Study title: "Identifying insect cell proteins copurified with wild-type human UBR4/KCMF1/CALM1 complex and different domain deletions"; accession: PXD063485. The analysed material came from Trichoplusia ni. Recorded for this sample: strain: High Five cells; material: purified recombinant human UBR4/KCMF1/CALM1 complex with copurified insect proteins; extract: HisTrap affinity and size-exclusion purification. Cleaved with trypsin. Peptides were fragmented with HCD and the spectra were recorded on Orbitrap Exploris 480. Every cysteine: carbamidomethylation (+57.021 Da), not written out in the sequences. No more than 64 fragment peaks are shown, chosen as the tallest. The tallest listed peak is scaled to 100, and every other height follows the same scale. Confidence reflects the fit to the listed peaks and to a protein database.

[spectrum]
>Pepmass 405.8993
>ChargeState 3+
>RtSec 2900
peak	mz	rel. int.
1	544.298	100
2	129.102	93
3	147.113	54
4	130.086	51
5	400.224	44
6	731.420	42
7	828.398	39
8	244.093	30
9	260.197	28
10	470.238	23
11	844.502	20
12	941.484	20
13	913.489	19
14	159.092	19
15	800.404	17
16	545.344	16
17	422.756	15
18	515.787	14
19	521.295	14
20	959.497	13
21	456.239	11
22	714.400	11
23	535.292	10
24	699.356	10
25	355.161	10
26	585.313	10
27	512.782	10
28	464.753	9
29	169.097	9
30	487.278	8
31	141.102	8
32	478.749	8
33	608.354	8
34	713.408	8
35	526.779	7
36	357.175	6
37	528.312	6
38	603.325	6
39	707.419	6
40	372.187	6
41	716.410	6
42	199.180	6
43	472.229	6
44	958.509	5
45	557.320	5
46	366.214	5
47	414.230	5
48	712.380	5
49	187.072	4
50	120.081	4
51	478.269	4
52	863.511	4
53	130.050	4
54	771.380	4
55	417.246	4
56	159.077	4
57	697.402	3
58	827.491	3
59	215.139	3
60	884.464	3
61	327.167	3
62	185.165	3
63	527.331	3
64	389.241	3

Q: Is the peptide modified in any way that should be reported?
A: None to report.

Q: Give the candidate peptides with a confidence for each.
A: KGGELWRELK
ID confidence: confident

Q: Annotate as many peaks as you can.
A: 129.102 [y1-H2O], 130.086 [y1-NH3], 147.113 [y1], 159.077 [int GE-CO], 159.092 [imm(W)], 169.097 [b2-NH3], 187.072 [int GE], 244.093 [int GGE], 260.197 [y2], 355.161 [b4-NH3], 357.175 [int GGEL], 366.214 [y5^2+], 372.187 [b4], 389.241 [y3], 400.224 [precursor-NH3^3+], 414.230 [b7^2+], 422.756 [y6^2+], 470.238 [b8-NH3^2+], 472.229 [int WRE], 478.269 [y7-H2O^2+], 478.749 [b8^2+], 487.278 [y7^2+], 515.787 [y8^2+], 526.779 [b9-NH3^2+], 527.331 [y4-H2O], 528.312 [y4-NH3], 535.292 [b9^2+], 544.298 [y9^2+], 545.344 [y4], 585.313 [int ELWR], 713.408 [y5-H2O], 714.400 [y5-NH3], 731.420 [y5], 844.502 [y6]

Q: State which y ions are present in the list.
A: y1, y2, y3, y4, y5, y6, y7, y8 and y9.